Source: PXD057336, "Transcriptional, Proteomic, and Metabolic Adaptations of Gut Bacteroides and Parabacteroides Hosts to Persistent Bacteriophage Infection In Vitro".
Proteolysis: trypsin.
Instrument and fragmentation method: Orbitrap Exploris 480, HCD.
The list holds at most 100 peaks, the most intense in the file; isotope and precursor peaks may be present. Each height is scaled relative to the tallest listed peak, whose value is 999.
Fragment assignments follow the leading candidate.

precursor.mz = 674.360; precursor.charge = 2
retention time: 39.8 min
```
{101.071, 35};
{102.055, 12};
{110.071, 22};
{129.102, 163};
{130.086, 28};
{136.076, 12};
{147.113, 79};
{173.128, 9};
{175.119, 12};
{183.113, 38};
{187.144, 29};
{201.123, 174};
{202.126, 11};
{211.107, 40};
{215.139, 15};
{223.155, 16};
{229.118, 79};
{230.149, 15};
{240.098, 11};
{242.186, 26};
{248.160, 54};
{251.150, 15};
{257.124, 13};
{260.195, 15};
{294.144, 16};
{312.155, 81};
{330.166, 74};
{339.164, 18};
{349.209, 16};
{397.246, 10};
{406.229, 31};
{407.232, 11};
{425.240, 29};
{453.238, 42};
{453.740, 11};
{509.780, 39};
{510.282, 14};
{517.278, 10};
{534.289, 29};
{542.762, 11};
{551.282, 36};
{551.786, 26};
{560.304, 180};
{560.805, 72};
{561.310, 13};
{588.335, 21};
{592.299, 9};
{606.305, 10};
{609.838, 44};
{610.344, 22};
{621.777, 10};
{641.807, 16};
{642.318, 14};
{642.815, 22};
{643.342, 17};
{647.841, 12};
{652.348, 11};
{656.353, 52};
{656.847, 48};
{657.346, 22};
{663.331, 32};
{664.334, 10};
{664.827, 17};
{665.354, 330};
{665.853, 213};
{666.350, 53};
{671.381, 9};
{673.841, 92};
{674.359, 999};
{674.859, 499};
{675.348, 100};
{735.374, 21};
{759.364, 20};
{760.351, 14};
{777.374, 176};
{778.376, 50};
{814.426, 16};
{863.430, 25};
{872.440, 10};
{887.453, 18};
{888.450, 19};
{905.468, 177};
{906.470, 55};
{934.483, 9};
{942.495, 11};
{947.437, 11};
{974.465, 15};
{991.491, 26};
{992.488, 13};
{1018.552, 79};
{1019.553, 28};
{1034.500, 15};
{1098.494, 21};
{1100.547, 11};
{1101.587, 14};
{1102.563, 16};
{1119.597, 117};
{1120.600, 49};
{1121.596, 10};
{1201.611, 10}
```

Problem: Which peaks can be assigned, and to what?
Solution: 101.071 Q immonium; 102.055 a1; 129.102 y1-H2O; 130.086 y1-NH3; 147.113 y1; 187.144 int TL-CO; 201.123 a2; 202.126 a2 isotope; 211.107 b2-H2O; 215.139 int TL; 229.118 b2; 230.149 y2-H2O; 242.186 int LK; 248.160 y2; 312.155 b3-H2O; 330.166 b3; 349.209 y3; 406.229 y4; 407.232 y4 isotope; 425.240 b4-H2O; 453.238 y8++; 453.740 y8++ isotope; 509.780 y9++; 510.282 y9++ isotope; 534.289 y5; 560.304 y10++; 560.805 y10++ isotope; 561.310 y10++ 2nd isotope; 592.299 b11-H2O++; 609.838 y11++; 610.344 y11++ isotope; 663.331 y6; 664.334 y6 isotope; 665.354 parent-H2O++; 665.853 parent-H2O++ isotope; 666.350 parent-H2O++ 2nd isotope; 674.359 parent++; 674.859 parent++ isotope; 759.364 y7-H2O; 760.351 y7-NH3; 777.374 y7; 778.376 y7 isotope; 814.426 b7; 887.453 y8-H2O; 888.450 y8-NH3; 905.468 y8; 906.470 y8 isotope; 942.495 b8; 1018.552 y9; 1019.553 y9 isotope; 1101.587 y10-H2O; 1119.597 y10; 1120.600 y10 isotope; 1121.596 y10 2nd isotope; 1201.611 b11

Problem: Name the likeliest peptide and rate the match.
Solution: EVTLKNEQGTTK 99%

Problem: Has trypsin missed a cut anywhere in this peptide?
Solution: 1, C-terminal to K5.